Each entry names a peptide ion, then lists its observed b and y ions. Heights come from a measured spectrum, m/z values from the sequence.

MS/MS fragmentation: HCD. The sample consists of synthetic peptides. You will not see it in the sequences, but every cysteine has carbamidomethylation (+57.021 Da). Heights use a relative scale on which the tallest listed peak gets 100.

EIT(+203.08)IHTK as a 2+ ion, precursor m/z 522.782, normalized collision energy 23
- 147.113;17 (y1)
- 243.134;34 (b2)
- 385.219;100 (y3)
- 401.719;25 (y5^2)
- 802.430;93 (y5)

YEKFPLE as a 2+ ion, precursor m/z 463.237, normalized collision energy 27
- 148.060;99 (y1)
- 261.145;19 (y2)
- 293.113;32 (b2)
- 333.168;39 (b5^2)
- 358.197;97 (y3)
- 389.710;5 (b6^2)
- 421.208;15 (b3)
- 505.266;32 (y4)
- 568.277;61 (b4)
- 633.361;100 (y5)
- 665.329;49 (b5)
- 762.403;68 (y6)
- 778.413;32 (b6)

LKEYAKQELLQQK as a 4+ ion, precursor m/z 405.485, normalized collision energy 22
- 147.113;4 (y1)
- 202.119;2 (y3^2)
- 242.186;7 (b2)
- 258.661;9 (y4^2)
- 275.171;8 (y2)
- 330.847;4 (b8^3)
- 367.216;1 (b6^2)
- 368.541;2 (b9^3)
- 371.229;2 (b3)
- 403.230;32 (y3)
- 431.245;5 (b7^2)
- 495.766;100 (b8^2)
- 502.616;5 (y12^3)
- 507.801;2 (y8^2)
- 516.314;59 (y4)
- 534.292;5 (b4)
- 552.308;79 (b9^2)
- 605.329;8 (b5)
- 608.850;7 (b10^2)
- 629.398;1 (y5)
- 733.424;2 (b6)
- 990.525;2 (b8)

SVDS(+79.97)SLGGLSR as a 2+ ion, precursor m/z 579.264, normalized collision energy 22
- 175.119;9 (y1)
- 187.108;54 (b2)
- 262.151;31 (y2)
- 302.135;16 (b3)
- 375.235;5 (y3)
- 432.257;24 (y4)
- 469.133;3 (b4)
- 486.213;34 (y9^2)
- 489.278;100 (y5)
- 535.748;7 (y10^2)
- 556.165;3 (b5)
- 602.362;25 (y6)
- 669.249;5 (b6)
- 689.394;14 (y7)
- 726.271;3 (b7)
- 856.392;14 (y8)
- 896.376;4 (b9)
- 971.419;81 (y9)
- 983.408;3 (b10)

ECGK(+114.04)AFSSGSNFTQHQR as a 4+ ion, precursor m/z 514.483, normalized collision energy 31
- 175.119;17 (y1)
- 290.081;5 (b2)
- 303.178;19 (y2)
- 335.175;5 (y5^2)
- 408.709;5 (y6^2)
- 440.236;35 (y3)
- 465.731;19 (y7^2)
- 509.247;30 (y8^2)
- 537.757;48 (y9^2)
- 568.295;26 (y4)
- 570.276;4 (y14^3)
- 581.273;70 (y10^2)
- 624.789;100 (y11^2)
- 669.343;43 (y5)
- 698.324;21 (y12^2)
- 733.842;17 (y13^2)
- 816.411;18 (y6)
- 930.454;12 (y7)
- 1074.508;5 (y9)

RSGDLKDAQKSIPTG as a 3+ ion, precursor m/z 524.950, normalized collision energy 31
- 177.087;10 (y2)
- 244.140;4 (b2)
- 274.140;100 (y3)
- 386.701;24 (b7^2)
- 416.189;87 (b4)
- 422.220;9 (b8^2)
- 522.788;6 (y10^2)
- 529.273;37 (b5)
- 550.296;23 (b10^2)
- 579.330;26 (y11^2)
- 593.812;33 (b11^2)
- 602.351;4 (y6)
- 650.354;94 (b12^2)
- 657.368;7 (b6)
- 730.409;4 (y7)
- 772.395;7 (b7)
- 801.446;4 (y8)
- 916.473;14 (y9)
- 971.490;4 (b9)

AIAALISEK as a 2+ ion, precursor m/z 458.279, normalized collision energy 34
- 147.113;12 (y1)
- 185.128;65 (b2)
- 256.166;63 (b3)
- 276.155;11 (y2)
- 295.181;1 (y5^2)
- 327.203;6 (b4)
- 363.187;67 (y3)
- 476.271;30 (y4)
- 589.356;22 (y5)
- 660.393;28 (y6)
- 731.430;100 (y7)
- 844.514;2 (y8)

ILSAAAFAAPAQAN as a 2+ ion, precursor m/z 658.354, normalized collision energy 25
- 133.061;23 (y1)
- 204.098;28 (y2)
- 227.175;21 (b2)
- 314.207;8 (b3)
- 332.156;6 (y3)
- 385.245;3 (b4)
- 456.282;9 (b5)
- 500.246;100 (y5)
- 527.319;23 (b6)
- 571.283;36 (y6)
- 642.321;9 (y7)
- 674.387;18 (b7)
- 745.424;27 (b8)
- 789.389;10 (y8)
- 816.461;46 (b9)
- 860.426;4 (y9)
- 913.514;4 (b10)
- 984.551;8 (b11)
- 1002.500;2 (y11)
- 1089.532;2 (y12)
- 1112.610;8 (b12)
- 1183.647;4 (b13)

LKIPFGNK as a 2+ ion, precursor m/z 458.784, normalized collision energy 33
- 147.113;12 (y1)
- 242.186;38 (b2)
- 261.156;6 (y2)
- 281.653;4 (y5^2)
- 318.177;20 (y3)
- 355.270;28 (b3)
- 402.242;3 (y7^2)
- 465.246;14 (y4)
- 562.298;100 (y5)
- 675.382;41 (y6)
- 803.477;5 (y7)

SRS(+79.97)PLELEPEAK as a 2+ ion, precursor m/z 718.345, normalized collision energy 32
- 147.113;22 (y1)
- 218.150;56 (y2)
- 244.140;8 (b2)
- 347.193;4 (y3)
- 411.139;38 (b3)
- 444.245;100 (y4)
- 496.726;2 (b8^2)
- 545.252;3 (b9^2)
- 573.288;8 (y5)
- 609.774;2 (b10^2)
- 621.276;9 (b5)
- 686.372;13 (y6)
- 750.318;23 (b6)
- 815.415;6 (y7)
- 863.402;17 (b7)
- 992.445;75 (b8)
- 1025.551;38 (y9)
- 1192.550;6 (y10)
- 1218.540;21 (b10)
- 1289.577;11 (b11)

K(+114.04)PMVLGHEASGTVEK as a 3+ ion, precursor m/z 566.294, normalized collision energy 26
- 147.113;23 (y1)
- 276.155;13 (y2)
- 340.198;9 (b2)
- 439.239;45 (b7^2)
- 471.238;7 (b3)
- 479.235;23 (y9^2)
- 503.761;53 (b8^2)
- 507.746;8 (y10^2)
- 533.293;7 (y5)
- 539.279;25 (b9^2)
- 564.288;23 (y11^2)
- 570.307;12 (b4)
- 582.795;8 (b10^2)
- 611.306;4 (b11^2)
- 613.822;10 (y12^2)
- 620.325;22 (y6)
- 661.830;20 (b12^2)
- 679.343;40 (y13^2)
- 683.391;9 (b5)
- 691.362;52 (y7)
- 711.364;16 (b13^2)
- 727.869;100 (y14^2)
- 740.412;16 (b6)
- 775.885;31 (b14^2)
- 820.405;44 (y8)
- 877.471;4 (b7)
- 1014.485;5 (y10)

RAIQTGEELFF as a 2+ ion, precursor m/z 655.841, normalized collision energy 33
- 166.086;23 (y1)
- 313.155;27 (y2)
- 341.230;4 (b3)
- 378.704;3 (b7^2)
- 443.225;3 (b8^2)
- 469.288;9 (b4)
- 570.336;7 (b5)
- 627.357;7 (b6)
- 756.400;21 (b7)
- 885.442;100 (b8)
- 998.527;64 (b9)
- 1145.595;7 (b10)

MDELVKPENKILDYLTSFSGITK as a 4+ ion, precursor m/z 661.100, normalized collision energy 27
- 147.113;6 (y1)
- 247.075;27 (b2)
- 248.160;11 (y2)
- 253.153;1 (y5^2)
- 326.687;5 (y6^2)
- 361.245;2 (y3)
- 370.203;5 (y7^2)
- 376.117;21 (b3)
- 418.266;12 (y4)
- 420.727;16 (y8^2)
- 477.269;3 (y9^2)
- 489.201;18 (b4)
- 505.298;36 (y5)
- 563.624;10 (b14^3)
- 588.270;23 (b5)
- 592.803;2 (b10^2)
- 601.318;7 (b15^3)
- 635.001;6 (b16^3)
- 649.345;7 (b11^2)
- 652.366;68 (y6)
- 685.377;3 (y18^3)
- 705.887;8 (b12^2)
- 713.034;2 (b18^3)
- 716.365;5 (b6)
- 718.400;4 (y19^3)
- 739.398;85 (y7)
- 756.095;3 (y20^3)
- 763.400;15 (b13^2)
- 793.445;11 (y14^2)
- 798.747;2 (b21^3)
- 799.109;17 (y21^3)
- 813.417;2 (b7)
- 837.451;30 (y22^3)
- 840.446;100 (y8)
- 844.932;38 (b14^2)
- 901.474;15 (b15^2)
- 942.460;3 (b8)
- 951.998;3 (b16^2)
- 953.530;9 (y9)
- 963.515;7 (y17^2)
- 995.514;2 (b17^2)
- 1056.503;2 (b9)
- 1116.594;3 (y10)
- 1184.598;2 (b10)
- 1231.620;3 (y11)
- 1297.682;2 (b11)
- 1344.705;2 (y12)

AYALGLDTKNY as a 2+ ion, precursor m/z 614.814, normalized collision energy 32
- 182.081;7 (y1)
- 235.108;100 (b2)
- 296.124;7 (y2)
- 306.145;79 (b3)
- 424.219;11 (y3)
- 476.250;6 (b5)
- 525.267;16 (y4)
- 640.294;14 (y5)
- 753.378;7 (y6)
- 810.399;40 (y7)
- 923.483;21 (y8)
- 994.520;22 (y9)
- 1047.547;3 (b10)